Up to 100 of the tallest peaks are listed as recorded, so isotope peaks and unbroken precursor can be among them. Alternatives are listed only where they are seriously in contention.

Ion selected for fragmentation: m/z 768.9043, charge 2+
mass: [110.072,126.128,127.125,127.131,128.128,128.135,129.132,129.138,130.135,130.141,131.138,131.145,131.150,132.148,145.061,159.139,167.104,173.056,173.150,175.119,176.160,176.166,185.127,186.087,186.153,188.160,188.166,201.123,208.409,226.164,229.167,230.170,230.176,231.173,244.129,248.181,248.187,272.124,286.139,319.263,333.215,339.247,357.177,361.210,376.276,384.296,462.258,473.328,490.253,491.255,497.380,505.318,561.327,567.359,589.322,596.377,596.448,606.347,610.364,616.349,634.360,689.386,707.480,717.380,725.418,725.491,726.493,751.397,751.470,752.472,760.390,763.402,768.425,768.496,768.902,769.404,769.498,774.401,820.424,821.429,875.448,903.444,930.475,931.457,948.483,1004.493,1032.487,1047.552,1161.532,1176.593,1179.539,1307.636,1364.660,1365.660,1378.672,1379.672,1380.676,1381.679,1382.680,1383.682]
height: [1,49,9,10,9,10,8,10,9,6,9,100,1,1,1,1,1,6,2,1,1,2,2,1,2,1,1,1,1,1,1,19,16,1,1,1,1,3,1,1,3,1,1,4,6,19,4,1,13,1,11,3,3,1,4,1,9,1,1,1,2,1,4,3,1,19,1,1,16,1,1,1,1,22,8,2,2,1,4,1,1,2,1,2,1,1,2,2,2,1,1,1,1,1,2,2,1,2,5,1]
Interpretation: (tmt)-MEVQGEEEK(tmt)
Confidence: 0.99
Mods: a TMT 6/10/11-plex tag on the N-terminus and a TMT 6/10/11-plex tag on K9; Formula: C59[13C]8H111N13[15N]2O23S; Precursor error: +2.2 ppm; Protein's organism: Homo sapiens; Precursor neutral mass: 1535.794 Da; Residues whose order the peaks leave open: none
Marked peaks:
- tag reporter, 126.128
- tag reporter, 127.125
- tag reporter, 127.131
- tag reporter, 128.128
- tag reporter, 128.135
- tag reporter, 129.132
- tag reporter, 129.138
- tag reporter, 130.135
- tag reporter, 130.141
- tag reporter, 131.138
- tag reporter, 131.145
- tag reporter, 131.150
- tag reporter iso1, 132.148
- whole tag, 230.170
- whole tag iso1, 231.173
- a1, 333.215
- int. EVQ, 357.177
- b1, 361.210
- y1, 376.276
- a2, 462.258
- b2, 490.253
- b2 iso1, 491.255
- y2, 505.318
- a3, 561.327
- b3, 589.322
- y3-H2O, 616.349
- y3, 634.360
- a4, 689.386
- b4, 717.380
- prec-NH3++, 760.390
- y4, 763.402
- prec++, 768.902
- prec++ iso1, 769.404
- b5, 774.401
- y5, 820.424
- y5 iso1, 821.429
- a6, 875.448
- b6, 903.444
- y6-H2O, 930.475
- y6-NH3, 931.457
- y6, 948.483
- a7, 1004.493
- b7, 1032.487
- y7, 1047.552
- b8, 1161.532
- y8, 1176.593

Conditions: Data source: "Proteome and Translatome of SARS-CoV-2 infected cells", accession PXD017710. In terms of species, the sample is from Homo sapiens. Sample conditions: run type: fraction series; material: cells; fraction: 1. Digested with trypsin. Instrument: Q Exactive HF; fragmentation: HCD.